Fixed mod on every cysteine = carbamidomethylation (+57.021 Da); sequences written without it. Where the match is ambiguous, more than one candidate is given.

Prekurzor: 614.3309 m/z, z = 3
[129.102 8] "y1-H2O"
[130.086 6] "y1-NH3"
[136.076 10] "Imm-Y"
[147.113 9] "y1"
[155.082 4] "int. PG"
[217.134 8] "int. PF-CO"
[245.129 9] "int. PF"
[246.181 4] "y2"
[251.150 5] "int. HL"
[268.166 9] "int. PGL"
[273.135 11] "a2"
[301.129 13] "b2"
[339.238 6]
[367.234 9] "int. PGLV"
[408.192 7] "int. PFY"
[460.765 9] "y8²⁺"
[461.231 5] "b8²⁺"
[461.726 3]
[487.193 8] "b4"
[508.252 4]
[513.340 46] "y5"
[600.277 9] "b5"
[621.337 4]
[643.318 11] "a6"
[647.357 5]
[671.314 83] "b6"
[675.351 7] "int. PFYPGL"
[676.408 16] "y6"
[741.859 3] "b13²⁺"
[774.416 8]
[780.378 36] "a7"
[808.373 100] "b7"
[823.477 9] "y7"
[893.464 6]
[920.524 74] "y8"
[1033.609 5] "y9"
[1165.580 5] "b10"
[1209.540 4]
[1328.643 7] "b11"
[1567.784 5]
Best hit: HYADLAHLPFYPGLVK
Assignment confidence: 99%
Mods: none
Elemental formula: C90H129N21O21
Calculated monoisotopic mass: 1839.9672 Da
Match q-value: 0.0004
Source protein: nucleoside-diphosphate kinase (NEMVEDRAFT_v1g115087, A7SE67)
Position in protein: 63-78
Species: Nematostella vectensis

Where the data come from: The sample under study is from Nematostella vectensis. enzyme=trypsin. Acquired on Q Exactive. Where isotope peaks gave a fragment's charge, it was converted to its singly charged m/z.